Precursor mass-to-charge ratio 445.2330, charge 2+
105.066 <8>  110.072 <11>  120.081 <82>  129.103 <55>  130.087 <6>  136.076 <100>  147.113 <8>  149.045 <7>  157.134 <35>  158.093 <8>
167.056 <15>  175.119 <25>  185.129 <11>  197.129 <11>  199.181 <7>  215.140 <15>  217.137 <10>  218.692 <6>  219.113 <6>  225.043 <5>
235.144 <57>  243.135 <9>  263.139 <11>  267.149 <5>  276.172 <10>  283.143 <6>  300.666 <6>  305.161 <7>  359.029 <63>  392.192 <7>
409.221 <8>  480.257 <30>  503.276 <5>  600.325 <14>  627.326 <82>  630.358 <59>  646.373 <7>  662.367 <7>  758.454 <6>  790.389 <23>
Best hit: VYFASFR, very strong
Modifications: none
Molecular formula: C44H60N10O10
Calculated monoisotopic mass: 888.4494 Da
Mass error: +2.3 ppm
Intensity explained: 51%
Backbone bonds with an ion: 5 of 6
Fragment ions: 120.08 [immonium F], 136.08 [immonium Y], 158.09 [y1-NH3], 175.12 [y1], 219.11 [internal-FA], 235.14 [a2], 263.14 [b2], 305.16 [y2-NH3], 409.22 [y3], 480.26 [y4], 627.33 [y5], 790.39 [y6]

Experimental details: Cleavage enzyme: trypsin. Instrument | Q Exactive.